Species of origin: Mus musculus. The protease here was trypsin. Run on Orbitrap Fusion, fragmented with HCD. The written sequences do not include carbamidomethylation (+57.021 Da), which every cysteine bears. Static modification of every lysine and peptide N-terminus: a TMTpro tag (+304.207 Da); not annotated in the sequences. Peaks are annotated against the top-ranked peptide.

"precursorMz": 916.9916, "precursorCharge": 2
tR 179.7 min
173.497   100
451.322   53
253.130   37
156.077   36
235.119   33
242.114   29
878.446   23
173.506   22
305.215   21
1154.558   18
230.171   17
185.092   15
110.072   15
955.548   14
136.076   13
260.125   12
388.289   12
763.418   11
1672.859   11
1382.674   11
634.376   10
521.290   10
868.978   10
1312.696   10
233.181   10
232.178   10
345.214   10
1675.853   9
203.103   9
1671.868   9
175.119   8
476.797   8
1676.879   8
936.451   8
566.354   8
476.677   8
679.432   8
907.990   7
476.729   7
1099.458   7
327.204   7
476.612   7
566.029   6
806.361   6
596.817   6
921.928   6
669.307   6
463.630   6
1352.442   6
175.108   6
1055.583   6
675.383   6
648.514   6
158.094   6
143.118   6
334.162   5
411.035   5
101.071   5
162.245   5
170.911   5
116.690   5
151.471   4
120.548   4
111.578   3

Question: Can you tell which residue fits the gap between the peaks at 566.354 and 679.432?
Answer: Subtraction gives 113.078, which matches the residue mass of leucine or isoleucine (L/I) (113.084).

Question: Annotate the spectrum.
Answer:
451.322 → y1
566.354 → y2
679.432 → y3
955.548 → y5
1312.696 → y8
521.290 → b2
634.376 → b3
763.418 → b4
878.446 → b5
1154.558 → b7
1382.674 → b9
907.990 → prec-H2O 2+
305.215 → tag ion

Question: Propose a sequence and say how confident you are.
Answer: SELEDFELDK (99%)

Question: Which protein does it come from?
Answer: Fanconi anemia group I protein homolog (Fanci, Q8K368), residues 715 to 724.

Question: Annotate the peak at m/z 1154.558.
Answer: Peak m/z 1154.558 -> b7: the first 7 residues (SELEDFE), charge 1+.

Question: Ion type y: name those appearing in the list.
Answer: y1, y2, y3, y5 and y8.